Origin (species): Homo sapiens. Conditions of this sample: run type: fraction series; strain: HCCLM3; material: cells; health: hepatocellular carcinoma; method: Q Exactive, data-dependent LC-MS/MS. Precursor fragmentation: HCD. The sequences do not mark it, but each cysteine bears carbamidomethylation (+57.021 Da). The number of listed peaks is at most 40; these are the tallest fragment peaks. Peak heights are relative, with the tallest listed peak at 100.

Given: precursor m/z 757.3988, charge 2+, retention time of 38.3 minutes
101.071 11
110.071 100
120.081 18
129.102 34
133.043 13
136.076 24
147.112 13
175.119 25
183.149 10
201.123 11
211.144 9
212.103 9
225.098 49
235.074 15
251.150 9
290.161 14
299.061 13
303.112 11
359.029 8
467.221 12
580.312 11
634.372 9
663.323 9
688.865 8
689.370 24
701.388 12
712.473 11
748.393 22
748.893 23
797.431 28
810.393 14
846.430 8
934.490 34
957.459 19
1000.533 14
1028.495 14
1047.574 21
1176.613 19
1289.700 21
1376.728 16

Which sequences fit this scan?
HSLELHYQAFLR - 99%

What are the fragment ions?
y1 175.119, y5 634.372, y6 797.431, y7 934.490, y8 1047.574, y9 1176.613, y10 1289.700, y11 1376.728, y11²⁺ 688.865, b2 225.098, b4 467.221, b5 580.312, precursor-H2O²⁺ 748.393, precursor-NH3²⁺ 748.893, internal SL 201.123, internal LH 251.150, Q immonium 101.071, H immonium 110.071, F immonium 120.081, Y immonium 136.076

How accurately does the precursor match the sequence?
The calculated m/z equals 757.3991; accordingly, the error equals -0.5 ppm.

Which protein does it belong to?
Plectin (PLEC, Q15149), residues 1064 to 1075.

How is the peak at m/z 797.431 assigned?
Peak m/z 797.431 -> y6: the last 6 residues (YQAFLR), charge 1+.